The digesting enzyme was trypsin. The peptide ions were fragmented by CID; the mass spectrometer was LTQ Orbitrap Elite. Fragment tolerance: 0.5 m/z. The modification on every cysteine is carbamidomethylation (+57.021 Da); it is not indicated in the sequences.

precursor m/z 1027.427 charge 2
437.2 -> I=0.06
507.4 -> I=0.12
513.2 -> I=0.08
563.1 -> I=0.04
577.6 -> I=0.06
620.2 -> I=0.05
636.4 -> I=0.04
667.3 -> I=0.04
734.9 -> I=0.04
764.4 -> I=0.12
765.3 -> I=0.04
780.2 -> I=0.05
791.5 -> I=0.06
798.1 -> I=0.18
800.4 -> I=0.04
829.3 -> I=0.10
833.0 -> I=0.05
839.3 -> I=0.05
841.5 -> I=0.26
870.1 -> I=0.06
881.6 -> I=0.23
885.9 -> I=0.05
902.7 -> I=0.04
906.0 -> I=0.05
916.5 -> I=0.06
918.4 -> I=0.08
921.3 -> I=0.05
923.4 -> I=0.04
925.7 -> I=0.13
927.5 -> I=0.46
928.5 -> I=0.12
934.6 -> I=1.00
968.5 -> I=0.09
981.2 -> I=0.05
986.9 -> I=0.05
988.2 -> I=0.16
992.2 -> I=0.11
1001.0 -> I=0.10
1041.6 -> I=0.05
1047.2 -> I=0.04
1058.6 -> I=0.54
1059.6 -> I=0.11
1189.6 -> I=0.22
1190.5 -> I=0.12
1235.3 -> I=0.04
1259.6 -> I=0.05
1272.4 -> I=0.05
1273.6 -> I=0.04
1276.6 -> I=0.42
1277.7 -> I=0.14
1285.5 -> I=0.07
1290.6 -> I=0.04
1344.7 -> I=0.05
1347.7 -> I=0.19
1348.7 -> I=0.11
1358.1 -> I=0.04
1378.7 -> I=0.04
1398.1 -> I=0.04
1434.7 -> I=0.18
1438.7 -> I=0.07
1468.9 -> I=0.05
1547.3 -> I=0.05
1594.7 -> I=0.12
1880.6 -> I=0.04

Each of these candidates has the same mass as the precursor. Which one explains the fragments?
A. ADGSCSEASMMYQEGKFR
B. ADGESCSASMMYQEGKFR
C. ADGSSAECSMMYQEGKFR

B fits best. b and y ion matches: 13 for A, 18 for B and 12 for C.

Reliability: 99%
Peaks accounted for: {"507.4": "y4", "636.4": "y5", "764.4": "y6", "927.5": "y7", "1058.6": "y8", "1189.6": "y9", "1276.6": "y10", "1347.7": "y11", "1434.7": "y12", "1594.7": "y13", "798.1": "y13++", "841.5": "y14++", "906.0": "y15++", "934.6": "y16++", "992.2": "y17++", "620.2": "b6", "1290.6": "b12", "1041.6": "y8-NH3", "1259.6": "y10-NH3", "925.7": "y16-H2O++", "765.3": "y6 13C", "928.5": "y7 13C", "1059.6": "y8 13C", "1190.5": "y9 13C", "1277.7": "y10 13C", "1348.7": "y11 13C"}